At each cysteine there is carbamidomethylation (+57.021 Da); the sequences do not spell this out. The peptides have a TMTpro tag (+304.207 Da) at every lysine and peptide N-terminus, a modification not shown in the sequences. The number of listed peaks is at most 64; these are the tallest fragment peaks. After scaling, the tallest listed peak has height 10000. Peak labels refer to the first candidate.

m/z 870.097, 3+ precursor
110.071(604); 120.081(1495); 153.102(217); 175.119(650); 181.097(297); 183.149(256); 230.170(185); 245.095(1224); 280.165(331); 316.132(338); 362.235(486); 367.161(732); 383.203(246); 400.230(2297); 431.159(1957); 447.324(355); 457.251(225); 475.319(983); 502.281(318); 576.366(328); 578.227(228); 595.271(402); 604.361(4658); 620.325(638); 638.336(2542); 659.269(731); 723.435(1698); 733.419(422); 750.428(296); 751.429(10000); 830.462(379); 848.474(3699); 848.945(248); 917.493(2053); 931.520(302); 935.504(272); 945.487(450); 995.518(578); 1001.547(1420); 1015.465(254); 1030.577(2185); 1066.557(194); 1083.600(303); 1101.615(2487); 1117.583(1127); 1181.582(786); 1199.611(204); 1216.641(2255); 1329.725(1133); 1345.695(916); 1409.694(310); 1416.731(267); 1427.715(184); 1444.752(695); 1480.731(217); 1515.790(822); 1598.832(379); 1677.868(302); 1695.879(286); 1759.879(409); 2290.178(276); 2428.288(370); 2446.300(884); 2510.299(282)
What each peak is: 110.07 H immonium; 120.08 F immonium; 175.12 y1; 245.10 PM(+15.99) internal; 316.13 PM(+15.99)A internal; 362.24 b1; 383.20 y3-NH3; 400.23 y3; 431.16 PM(+15.99)AD internal; 447.32 a2; 475.32 b2; 576.37 a3; 604.36 b3; 620.33 y5-H3PO4; 659.27 PM(+15.99)ADLD internal; 723.44 a4; 733.42 b4-H2O; 751.43 b4; 917.49 y8-H3PO4; 931.52 b6-CH4SO; 995.52 b6; 1015.47 y8; 1030.58 y9-H3PO4; 1066.56 b7; 1101.62 y10-H3PO4; 1117.58 b8-CH4SO; 1181.58 b8; 1216.64 y11-H3PO4; 1329.73 y12-H3PO4; 1345.70 b10-CH4SO; 1409.69 b10; 1416.73 b11-CH4SO; 1427.72 y12; 1444.75 y13-H3PO4; 1480.73 b11; 1515.79 y14-H3PO4; 1759.88 b14-H2O
Match: GIEFPM(+15.99)ADLDALSPIHT(+79.97)PQR [moderate, 80%] or GIEFPM(+15.99)ADLDALS(+79.97)PIHTPQR [very weak, 15%]
Source protein: Target of myb1 like 2 membrane trafficking protein (Tom1l2, A0A8I5ZP70) | Position in protein: 148-167 | Species: Rattus norvegicus | Observed mass: 2607.269 Da

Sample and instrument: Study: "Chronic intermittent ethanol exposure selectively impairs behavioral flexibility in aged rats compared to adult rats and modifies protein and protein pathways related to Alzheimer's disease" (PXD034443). The sample comes from Rattus norvegicus. Conditions of this sample: material: hippocampus; time: young adult (8 weeks old at start); extract: phosphopeptide enrichment; tmt mix: ethanol gavage and water gavage rats; fraction: 10. Proteins were subjected to digestion with trypsin. Instrument | Q Exactive HF.